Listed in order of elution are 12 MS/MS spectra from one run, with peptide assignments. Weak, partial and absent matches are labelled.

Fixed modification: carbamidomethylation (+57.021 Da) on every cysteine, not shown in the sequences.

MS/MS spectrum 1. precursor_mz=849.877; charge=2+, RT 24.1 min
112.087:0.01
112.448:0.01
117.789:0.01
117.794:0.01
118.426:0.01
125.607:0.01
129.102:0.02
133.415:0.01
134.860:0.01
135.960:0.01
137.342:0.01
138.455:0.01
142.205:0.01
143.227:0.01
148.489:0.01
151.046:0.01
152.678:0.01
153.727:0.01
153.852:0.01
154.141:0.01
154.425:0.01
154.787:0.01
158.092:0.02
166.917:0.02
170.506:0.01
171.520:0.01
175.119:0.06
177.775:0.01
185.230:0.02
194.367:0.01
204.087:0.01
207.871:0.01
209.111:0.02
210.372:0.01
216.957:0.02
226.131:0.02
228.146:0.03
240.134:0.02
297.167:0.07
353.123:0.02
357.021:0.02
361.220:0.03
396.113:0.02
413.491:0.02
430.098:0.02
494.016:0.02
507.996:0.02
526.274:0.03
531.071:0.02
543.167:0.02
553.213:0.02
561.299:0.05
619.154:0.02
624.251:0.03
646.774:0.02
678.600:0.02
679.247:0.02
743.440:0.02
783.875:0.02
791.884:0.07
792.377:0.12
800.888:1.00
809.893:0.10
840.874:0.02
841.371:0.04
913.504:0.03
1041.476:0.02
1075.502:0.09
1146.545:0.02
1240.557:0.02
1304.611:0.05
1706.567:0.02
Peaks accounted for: 175.119: y1; 361.220: y3; 561.299: y5; 1075.502: y11; 1146.545: y12; 1304.611: y14; 228.146: b2; 553.213: b5; 624.251: b6; 158.092: y1-NH3; 297.167: b3-H3PO4; 526.274: b6-H3PO4; 1240.557: b14-H3PO4; 800.888: parent-H3PO4++; 840.874: parent-H2O++; 841.371: parent-NH3++; 240.134: int(AAP); 112.087: imm R-NH3
Likeliest peptide: RAS(+79.97)SAAPSGSGEAESVR (fairly confident, 90%)
Residues whose order the peaks leave open: R1-A2, S4-A5, P7-E12, A13-E14, S15-V16

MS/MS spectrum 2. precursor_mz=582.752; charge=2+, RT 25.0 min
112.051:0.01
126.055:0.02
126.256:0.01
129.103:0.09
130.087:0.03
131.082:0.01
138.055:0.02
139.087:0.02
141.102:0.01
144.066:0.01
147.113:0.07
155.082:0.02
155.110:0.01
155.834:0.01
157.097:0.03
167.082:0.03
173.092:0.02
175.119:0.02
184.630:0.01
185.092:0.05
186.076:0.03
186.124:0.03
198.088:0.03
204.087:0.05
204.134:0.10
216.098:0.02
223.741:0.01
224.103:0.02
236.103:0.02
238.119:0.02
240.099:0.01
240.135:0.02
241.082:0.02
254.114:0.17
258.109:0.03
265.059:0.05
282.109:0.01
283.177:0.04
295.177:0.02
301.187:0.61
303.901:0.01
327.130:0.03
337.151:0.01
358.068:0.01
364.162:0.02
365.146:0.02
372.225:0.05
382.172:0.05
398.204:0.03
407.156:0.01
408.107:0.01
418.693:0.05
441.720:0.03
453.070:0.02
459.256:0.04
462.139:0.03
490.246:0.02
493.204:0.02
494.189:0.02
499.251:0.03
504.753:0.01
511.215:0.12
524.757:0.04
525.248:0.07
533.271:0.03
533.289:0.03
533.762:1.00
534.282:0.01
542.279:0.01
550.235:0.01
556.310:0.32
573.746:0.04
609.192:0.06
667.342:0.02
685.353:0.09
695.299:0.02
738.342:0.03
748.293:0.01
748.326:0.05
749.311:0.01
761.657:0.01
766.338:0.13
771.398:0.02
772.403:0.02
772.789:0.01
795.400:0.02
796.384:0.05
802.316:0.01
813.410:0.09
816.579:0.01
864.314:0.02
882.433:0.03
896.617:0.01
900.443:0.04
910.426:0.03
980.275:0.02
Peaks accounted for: 147.113: y1; 204.134: y2; 301.187: y3; 372.225: y4; 459.256: y5; 556.310: y6; 685.353: y7; 813.410: y8; 900.443: y9; 499.251: y10++; 265.059: b2; 609.192: b5; 864.314: b8; 129.103: y1-H2O; 130.087: y1-NH3; 186.124: y2-H2O; 283.177: y3-H2O; 667.342: y7-H2O; 795.400: y8-H2O; 796.384: y8-NH3; 398.204: y8-H2O++; 882.433: y9-H2O; 441.720: y9-H2O++; 490.246: y10-H2O++; 167.082: b2-H3PO4; 254.114: b3-H3PO4; 382.172: b4-H3PO4; 462.139: b4-H2O; 511.215: b5-H3PO4; 695.299: b7-H3PO4; 766.338: b8-H3PO4; 533.762: parent-H3PO4++; 573.746: parent-H2O++; 155.082: int(PG); 157.097: int(PS-CO); 185.092: int(PS); 198.088: int(SQ-H2O); 216.098: int(SQ); 240.099: int(QE-H2O); 258.109: int(QE)
Likeliest peptide: S(+79.97)PSQEPSAPGK (fairly confident, 85%); or SPS(+79.97)QEPSAPGK (doubtful, 10%)
The peaks do not settle the modification site.
Residues whose order the peaks leave open: none

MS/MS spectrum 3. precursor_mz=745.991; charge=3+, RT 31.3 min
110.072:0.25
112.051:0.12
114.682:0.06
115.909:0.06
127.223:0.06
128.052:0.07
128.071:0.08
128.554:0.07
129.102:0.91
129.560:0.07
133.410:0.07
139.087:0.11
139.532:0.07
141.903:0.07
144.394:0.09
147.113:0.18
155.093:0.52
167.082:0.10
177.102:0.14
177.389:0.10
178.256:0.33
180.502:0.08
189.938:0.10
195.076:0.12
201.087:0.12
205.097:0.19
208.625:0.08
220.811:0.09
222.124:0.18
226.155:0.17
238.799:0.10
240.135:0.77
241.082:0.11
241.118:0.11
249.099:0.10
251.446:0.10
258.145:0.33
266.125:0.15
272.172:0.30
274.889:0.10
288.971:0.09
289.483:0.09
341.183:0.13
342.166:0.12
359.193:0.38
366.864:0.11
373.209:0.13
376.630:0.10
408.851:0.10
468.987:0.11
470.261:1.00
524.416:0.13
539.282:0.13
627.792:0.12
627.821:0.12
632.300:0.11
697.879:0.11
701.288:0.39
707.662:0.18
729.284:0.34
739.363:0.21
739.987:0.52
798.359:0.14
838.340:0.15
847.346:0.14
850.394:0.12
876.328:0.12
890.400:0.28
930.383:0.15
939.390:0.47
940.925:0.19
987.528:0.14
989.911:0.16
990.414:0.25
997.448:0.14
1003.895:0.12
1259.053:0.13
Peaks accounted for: 147.113: y1; 373.209: y3; 470.261: y4; 847.346: y14++; 939.390: y16++; 989.911: y17++; 258.145: b2; 359.193: b3; 129.102: y1-H2O; 539.282: y5-H3PO4; 739.363: y7-H3PO4; 997.448: y9-H3PO4; 798.359: y14-H3PO4++; 838.340: y14-H2O++; 890.400: y16-H3PO4++; 930.383: y16-H2O++; 940.925: y17-H3PO4++; 240.135: b2-H2O; 241.118: b2-NH3; 341.183: b3-H2O; 342.166: b3-NH3; 739.987: parent-H2O+++; 201.087: int(EA); 226.155: int(PK); 990.414: y17++ isotope
Likeliest peptide: EKTPSPKEEDEEAES(+79.97)PPEK (confident, 99%)
Residues whose order the peaks leave open: E1-K2, P4-S5, P6-S15, P17-E18

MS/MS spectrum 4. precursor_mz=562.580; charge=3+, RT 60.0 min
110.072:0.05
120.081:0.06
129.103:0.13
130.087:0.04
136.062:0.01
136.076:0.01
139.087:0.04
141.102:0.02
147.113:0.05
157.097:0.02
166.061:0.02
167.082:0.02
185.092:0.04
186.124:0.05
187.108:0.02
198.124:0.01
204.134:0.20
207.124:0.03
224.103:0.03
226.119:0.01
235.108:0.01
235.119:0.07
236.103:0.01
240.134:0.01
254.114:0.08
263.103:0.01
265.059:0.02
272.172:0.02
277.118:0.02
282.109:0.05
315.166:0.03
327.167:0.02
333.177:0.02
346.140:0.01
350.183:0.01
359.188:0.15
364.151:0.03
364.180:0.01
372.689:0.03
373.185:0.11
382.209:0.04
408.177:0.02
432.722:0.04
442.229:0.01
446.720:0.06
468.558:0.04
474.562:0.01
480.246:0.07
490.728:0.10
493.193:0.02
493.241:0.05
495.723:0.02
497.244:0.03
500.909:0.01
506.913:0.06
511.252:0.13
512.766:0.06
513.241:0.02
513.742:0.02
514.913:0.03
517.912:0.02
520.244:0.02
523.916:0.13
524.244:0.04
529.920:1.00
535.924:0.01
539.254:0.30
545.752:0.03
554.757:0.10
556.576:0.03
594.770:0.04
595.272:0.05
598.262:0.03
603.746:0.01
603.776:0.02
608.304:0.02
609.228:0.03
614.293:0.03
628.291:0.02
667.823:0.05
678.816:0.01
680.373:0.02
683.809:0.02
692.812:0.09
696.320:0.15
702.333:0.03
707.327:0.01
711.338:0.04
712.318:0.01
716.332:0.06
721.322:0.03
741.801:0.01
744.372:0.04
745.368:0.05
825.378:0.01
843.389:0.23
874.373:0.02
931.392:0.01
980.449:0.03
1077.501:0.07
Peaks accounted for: 147.113: y1; 204.134: y2; 333.177: y3; 480.246: y4; 595.272: y5; 696.320: y6; 843.389: y7; 980.449: y8; 490.728: y8++; 1077.501: y9; 539.254: y9++; 603.776: y10++; 667.823: y11++; 711.338: y12++; 474.562: y12+++; 506.913: y13+++; 265.059: b2; 609.228: b5; 603.746: b10++; 741.801: b12++; 129.103: y1-H2O; 130.087: y1-NH3; 186.124: y2-H2O; 187.108: y2-NH3; 315.166: y3-H2O; 825.378: y7-H2O; 594.770: y10-H2O++; 702.333: y12-H2O++; 167.082: b2-H3PO4; 254.114: b3-H3PO4; 382.209: b4-H3PO4; 511.252: b5-H3PO4; 608.304: b6-H3PO4; 745.368: b7-H3PO4; 373.185: b7-H3PO4++; 446.720: b8-H3PO4++; 497.244: b9-H3PO4++; 554.757: b10-H3PO4++; 628.291: b11-H3PO4++; 692.812: b12-H3PO4++; 721.322: b13-H3PO4++; 529.920: parent-H3PO4+++; 556.576: parent-H2O+++; 157.097: int(PS-CO); 185.092: int(PS); 207.124: int(PH-CO); 235.108: int(DF-CO); 235.119: int(PH); 263.103: int(DF); 277.118: int(FE); 346.140: int(FTD-H2O); 364.151: int(FTD); 442.229: int(PSKE); 493.193: int(TDFE); 598.262: int(PHFTD); 110.072: imm H; 120.081: imm F
Likeliest peptide: S(+79.97)PSKEPHFTDFEGK (leaning, 80%); or SPS(+79.97)KEPHFTDFEGK (doubtful, 15%)
The peaks do not settle the modification site.

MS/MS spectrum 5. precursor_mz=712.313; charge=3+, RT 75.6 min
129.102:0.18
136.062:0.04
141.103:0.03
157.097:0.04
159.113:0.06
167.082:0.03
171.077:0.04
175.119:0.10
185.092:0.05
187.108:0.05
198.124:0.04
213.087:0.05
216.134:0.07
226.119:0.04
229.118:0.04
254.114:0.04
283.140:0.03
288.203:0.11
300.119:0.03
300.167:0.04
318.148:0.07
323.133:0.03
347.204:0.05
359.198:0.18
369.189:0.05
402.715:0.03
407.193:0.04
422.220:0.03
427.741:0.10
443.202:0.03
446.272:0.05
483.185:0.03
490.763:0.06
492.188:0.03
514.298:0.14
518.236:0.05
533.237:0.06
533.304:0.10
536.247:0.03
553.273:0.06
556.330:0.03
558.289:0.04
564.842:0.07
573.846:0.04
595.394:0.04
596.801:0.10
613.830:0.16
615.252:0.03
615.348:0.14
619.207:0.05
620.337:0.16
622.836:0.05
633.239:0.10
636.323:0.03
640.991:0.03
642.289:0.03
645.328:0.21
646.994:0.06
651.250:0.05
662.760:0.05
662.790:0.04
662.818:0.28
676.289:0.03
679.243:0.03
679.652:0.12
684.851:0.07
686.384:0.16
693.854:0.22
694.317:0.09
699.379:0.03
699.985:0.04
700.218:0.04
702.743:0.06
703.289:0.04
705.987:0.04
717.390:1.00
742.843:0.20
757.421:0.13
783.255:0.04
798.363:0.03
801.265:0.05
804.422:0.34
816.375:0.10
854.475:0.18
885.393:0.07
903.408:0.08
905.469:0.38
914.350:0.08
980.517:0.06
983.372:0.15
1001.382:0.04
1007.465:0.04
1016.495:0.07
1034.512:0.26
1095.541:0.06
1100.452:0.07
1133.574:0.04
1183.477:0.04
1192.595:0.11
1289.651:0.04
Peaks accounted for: 175.119: y1; 288.203: y2; 514.298: y4; 615.348: y5; 686.384: y6; 757.421: y7; 854.475: y8; 427.741: y8++; 694.317: y13++; 742.843: y14++; 300.167: b3; 651.250: b6; 980.517: y10-H3PO4; 490.763: y10-H3PO4++; 1095.541: y11-H3PO4; 1192.595: y12-H3PO4; 596.801: y12-H3PO4++; 1289.651: y13-H3PO4; 645.328: y13-H3PO4++; 693.854: y14-H3PO4++; 283.140: b3-NH3; 369.189: b4-H3PO4; 553.273: b6-H3PO4; 633.239: b6-H2O; 1183.477: b12-H3PO4; 676.289: b14-H3PO4++; 679.652: parent-H3PO4+++; 407.193: int(PPPD)
Likeliest peptide: GNKS(+79.97)PSPPPDGS(+79.97)PAATPEIR (fairly confident, 90%); or GNKSPS(+79.97)PPPDGS(+79.97)PAATPEIR (doubtful, 5%)
The peaks do not settle the modification site.
Residues whose order the peaks leave open: G1-K3, S4-S6, P8-S12, P17-E18

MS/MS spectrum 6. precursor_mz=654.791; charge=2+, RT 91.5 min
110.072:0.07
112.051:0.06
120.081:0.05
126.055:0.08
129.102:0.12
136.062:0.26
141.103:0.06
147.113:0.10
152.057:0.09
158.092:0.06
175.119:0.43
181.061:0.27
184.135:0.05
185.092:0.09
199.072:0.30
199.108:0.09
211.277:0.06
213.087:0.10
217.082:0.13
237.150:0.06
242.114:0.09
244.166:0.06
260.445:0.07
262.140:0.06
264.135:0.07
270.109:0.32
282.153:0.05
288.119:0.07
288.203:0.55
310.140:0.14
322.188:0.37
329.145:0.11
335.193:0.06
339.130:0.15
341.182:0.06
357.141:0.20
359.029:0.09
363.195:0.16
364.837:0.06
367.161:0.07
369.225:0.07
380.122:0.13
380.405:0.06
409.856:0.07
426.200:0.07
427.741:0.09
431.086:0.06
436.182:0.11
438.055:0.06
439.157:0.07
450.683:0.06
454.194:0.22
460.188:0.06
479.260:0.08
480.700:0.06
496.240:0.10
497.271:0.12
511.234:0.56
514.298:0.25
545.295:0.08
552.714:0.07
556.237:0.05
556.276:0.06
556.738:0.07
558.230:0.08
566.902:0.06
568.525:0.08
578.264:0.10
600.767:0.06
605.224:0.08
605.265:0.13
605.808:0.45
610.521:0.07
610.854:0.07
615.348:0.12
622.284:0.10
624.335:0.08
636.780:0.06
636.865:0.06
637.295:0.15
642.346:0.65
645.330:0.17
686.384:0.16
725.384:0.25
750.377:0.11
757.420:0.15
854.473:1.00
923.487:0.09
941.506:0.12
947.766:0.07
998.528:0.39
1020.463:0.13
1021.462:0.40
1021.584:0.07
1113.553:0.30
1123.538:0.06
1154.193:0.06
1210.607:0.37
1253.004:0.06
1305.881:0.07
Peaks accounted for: 147.113: y1; 262.140: y2; 545.295: y5; 642.346: y6; 1021.462: y9; 511.234: y9++; 217.082: b2; 288.119: b3; 129.102: y1-H2O; 624.335: y6-H2O; 725.384: y7-H3PO4; 363.195: y7-H3PO4++; 454.194: y8-NH3++; 923.487: y9-H3PO4; 199.072: b2-H2O; 270.109: b3-H2O; 367.161: b4-H2O; 605.808: parent-H3PO4++; 380.122: int(PTT(+79.97)); 496.240: int(PPSVD)
Likeliest peptide: (+42.01)-SSAPTT(+79.97)PPSVDK (confident, 99%)
Residues whose order the peaks leave open: S1-S2, P4-T6, P8-V10

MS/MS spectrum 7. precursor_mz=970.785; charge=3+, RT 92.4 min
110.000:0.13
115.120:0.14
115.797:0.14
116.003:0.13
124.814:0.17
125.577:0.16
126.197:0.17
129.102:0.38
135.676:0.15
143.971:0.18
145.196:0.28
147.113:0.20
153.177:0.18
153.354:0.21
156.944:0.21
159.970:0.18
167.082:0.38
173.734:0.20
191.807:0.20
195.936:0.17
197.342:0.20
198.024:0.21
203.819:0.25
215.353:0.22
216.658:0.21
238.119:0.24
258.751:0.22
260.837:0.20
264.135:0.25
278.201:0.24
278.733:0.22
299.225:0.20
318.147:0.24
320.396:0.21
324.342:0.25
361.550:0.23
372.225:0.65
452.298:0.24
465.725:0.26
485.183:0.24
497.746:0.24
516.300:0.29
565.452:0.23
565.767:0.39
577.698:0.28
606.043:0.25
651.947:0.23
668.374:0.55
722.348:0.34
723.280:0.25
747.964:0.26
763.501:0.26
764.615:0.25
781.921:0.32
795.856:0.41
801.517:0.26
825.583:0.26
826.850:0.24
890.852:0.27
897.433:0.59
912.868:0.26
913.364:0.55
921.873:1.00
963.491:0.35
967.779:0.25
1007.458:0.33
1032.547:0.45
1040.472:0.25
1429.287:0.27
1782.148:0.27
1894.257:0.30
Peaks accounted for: 147.113: y1; 372.225: y3; 668.374: y6; 565.767: y10++; 795.856: y14++; 1007.458: y19++; 897.433: b9; 497.746: b10++; 129.102: y1-H2O; 1032.547: y10-H3PO4
Likeliest peptide: AAEEKEPAAPASPAPS(+79.97)PVPS(+79.97)PTPAQPQK (tentative, 50%); or AAEEKEPAAPASPAPS(+79.97)PVPSPT(+79.97)PAQPQK (doubtful, 20%); or AAEEKEPAAPAS(+79.97)PAPSPVPS(+79.97)PTPAQPQK (doubtful, 10%)
The peaks do not settle the modification site.

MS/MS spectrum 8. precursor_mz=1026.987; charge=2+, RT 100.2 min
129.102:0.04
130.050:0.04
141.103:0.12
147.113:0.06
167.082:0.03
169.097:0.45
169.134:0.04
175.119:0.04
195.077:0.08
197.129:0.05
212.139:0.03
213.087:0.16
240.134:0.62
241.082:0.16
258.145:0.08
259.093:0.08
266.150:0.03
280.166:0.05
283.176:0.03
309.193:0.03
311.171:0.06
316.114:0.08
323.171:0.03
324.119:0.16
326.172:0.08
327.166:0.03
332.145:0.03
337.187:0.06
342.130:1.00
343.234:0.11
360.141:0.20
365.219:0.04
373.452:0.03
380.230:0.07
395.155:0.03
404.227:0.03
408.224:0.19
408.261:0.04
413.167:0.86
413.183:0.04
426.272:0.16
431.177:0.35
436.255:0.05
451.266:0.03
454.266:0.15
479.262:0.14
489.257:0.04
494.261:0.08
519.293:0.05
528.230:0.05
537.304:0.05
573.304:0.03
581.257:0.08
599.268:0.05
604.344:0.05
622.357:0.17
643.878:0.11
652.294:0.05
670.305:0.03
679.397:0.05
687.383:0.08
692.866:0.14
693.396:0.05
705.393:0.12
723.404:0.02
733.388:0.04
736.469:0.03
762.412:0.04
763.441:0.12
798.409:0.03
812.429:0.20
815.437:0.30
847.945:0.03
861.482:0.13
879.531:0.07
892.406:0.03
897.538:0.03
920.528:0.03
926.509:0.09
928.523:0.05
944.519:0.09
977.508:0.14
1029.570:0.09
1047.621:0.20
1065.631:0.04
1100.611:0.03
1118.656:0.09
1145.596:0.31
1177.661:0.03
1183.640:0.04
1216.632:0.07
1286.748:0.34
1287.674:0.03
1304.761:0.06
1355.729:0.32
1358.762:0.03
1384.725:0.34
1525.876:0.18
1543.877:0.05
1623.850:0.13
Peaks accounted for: 175.119: y1; 404.227: y3; 604.344: y5; 815.437: y7; 928.523: y8; 1029.570: y9; 1355.729: y12; 762.412: y14++; 798.409: y7-NH3
Likeliest peptide: S(+79.97)TSSSPAPTQTLPNSITQR (tentative, 55%); or STSSS(+79.97)PAPTQTLPNSITQR (doubtful, 25%); or STSS(+79.97)SPAPTQTLPNSITQR (doubtful, 5%)
The peaks do not settle the modification site.

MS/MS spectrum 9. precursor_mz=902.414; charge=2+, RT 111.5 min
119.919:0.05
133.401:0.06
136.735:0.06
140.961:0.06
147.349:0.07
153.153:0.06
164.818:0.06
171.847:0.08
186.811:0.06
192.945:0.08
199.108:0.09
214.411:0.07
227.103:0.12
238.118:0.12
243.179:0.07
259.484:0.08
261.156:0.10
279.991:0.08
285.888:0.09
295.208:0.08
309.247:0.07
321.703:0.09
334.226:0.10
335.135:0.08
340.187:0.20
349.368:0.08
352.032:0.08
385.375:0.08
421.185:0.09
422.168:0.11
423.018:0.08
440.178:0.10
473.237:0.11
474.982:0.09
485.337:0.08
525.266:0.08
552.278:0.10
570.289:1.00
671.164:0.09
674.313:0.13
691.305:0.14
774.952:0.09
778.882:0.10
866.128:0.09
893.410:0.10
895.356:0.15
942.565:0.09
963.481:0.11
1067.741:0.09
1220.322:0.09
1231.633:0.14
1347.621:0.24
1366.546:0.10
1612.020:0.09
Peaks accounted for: 261.156: y2; 473.237: y4; 570.289: y5; 895.356: y8; 1347.621: y12; 674.313: y12++; 552.278: y5-H2O; 440.178: b5-NH3; 963.481: b10-NH3; 893.410: parent-H2O++; 340.187: int(PEL)
Likeliest peptide: SNGPTPELLASS(+79.97)PPDNK (leaning, 80%); or SNGPTPELLAS(+79.97)SPPDNK (doubtful, 10%)
The peaks do not settle the modification site.

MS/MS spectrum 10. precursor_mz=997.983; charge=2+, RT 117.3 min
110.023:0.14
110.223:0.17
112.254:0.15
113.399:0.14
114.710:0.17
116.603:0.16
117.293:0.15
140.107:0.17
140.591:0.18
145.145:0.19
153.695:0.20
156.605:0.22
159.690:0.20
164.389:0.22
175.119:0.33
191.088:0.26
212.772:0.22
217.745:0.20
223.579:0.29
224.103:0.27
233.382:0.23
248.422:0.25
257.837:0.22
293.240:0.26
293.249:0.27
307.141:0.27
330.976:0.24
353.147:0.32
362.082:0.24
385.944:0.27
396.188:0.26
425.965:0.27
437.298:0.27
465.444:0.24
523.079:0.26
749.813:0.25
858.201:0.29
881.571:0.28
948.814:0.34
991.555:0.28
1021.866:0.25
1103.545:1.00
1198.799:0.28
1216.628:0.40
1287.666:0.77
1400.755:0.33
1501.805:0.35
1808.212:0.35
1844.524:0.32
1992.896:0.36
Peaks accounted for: 175.119: y1; 1103.545: y9; 1216.628: y10; 1287.666: y11; 1400.755: y12; 1501.805: y13; 224.103: b3-H3PO4; 396.188: b5-H3PO4
Likeliest peptide: S(+79.97)PGTATLALSQQQSLQER (fairly confident, 90%)
Residues whose order the peaks leave open: S1-A5, S10-E17

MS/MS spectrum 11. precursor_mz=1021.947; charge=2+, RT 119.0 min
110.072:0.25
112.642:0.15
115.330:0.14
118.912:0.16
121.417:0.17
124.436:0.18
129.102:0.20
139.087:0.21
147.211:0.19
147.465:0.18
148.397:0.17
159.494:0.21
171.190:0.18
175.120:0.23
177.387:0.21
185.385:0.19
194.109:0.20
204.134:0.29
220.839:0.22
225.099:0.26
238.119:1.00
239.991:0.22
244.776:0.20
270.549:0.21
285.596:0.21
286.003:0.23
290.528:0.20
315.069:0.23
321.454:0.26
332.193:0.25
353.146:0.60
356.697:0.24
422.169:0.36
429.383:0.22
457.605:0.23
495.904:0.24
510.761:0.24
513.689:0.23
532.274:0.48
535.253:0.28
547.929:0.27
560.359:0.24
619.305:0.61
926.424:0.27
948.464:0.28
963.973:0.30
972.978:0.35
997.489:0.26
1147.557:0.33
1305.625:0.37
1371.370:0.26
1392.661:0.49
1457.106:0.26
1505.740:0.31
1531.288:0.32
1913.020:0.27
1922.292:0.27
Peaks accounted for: 204.134: y2; 332.193: y4; 532.274: y6; 619.305: y7; 948.464: y10; 1147.557: y13; 1305.625: y15; 1392.661: y16; 1505.740: y17; 129.102: y1-H2O; 238.119: b3-H3PO4; 353.146: b4-H3PO4; 926.424: b11-H3PO4
Likeliest peptide: S(+79.97)PADSLSSAAGASELSAEGAGK (confident, 99%)
Residues whose order the peaks leave open: S1-S5, S8-A9, A10-A12, S13-L15, A17-E18, G19-A20, G21-K22

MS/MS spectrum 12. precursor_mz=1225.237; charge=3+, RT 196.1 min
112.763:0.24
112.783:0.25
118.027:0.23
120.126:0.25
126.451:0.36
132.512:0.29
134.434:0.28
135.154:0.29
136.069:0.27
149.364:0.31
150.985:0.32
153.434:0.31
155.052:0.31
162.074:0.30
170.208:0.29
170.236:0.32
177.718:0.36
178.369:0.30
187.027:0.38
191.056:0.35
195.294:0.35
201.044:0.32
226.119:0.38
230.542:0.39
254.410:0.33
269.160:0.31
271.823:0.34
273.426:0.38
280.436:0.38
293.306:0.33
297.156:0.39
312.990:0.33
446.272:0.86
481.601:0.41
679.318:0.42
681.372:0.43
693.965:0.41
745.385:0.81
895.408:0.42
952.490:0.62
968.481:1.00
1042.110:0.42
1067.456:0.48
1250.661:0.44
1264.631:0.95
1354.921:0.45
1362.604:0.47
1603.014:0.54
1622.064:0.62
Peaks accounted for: 446.272: y4; 745.385: y7; 1362.604: y14; 681.372: b7; 952.490: b10; 968.481: y10-H3PO4; 1264.631: y14-H3PO4; 226.119: int(AGP); 297.156: int(PGAA)
Likeliest peptide: WAPVGAVAEAGPGAATFSEAAAAEEPGAAPGS(+79.97)PSDATVR (tentative, 60%)

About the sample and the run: The origin of the sample is Mus musculus. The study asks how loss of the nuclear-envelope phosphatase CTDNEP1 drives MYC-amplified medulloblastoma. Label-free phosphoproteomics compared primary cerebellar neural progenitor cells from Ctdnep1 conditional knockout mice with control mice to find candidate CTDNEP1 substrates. Sample details: material: cerebellar neural progenitor cells (primary culture); extract: phosphopeptides. Proteolysis: trypsin. The data come from LTQ Orbitrap Elite.